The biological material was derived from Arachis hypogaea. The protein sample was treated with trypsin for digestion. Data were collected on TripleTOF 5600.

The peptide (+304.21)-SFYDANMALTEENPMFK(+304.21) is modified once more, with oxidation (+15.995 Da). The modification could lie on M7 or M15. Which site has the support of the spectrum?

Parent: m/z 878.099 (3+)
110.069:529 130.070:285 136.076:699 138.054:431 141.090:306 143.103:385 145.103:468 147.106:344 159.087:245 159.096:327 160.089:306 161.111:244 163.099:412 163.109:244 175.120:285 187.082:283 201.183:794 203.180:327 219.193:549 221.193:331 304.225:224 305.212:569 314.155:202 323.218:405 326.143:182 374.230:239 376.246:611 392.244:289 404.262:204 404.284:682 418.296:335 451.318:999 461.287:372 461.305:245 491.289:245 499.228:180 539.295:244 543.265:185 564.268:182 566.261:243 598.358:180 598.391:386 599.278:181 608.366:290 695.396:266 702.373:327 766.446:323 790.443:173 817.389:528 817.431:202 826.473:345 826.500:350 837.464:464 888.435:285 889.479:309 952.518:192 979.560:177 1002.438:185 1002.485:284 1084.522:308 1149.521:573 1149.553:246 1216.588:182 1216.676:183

(+304.21)-SFYDANM(+15.99)ALTEENPMFK(+304.21), with M7 as the site. A modification at M7 accounts for y4 at 826.473 and b7 at 1149.521, whereas one at M15 does not.

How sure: 99%
Peak labels: 451.318 (y1); 598.391 (y2); 826.473 (y4); 392.244 (b1); 702.373 (b3); 817.389 (b4); 888.435 (b5); 1002.485 (b6); 1149.521 (b7); 136.076 (immonium Y); 305.212 (whole tag)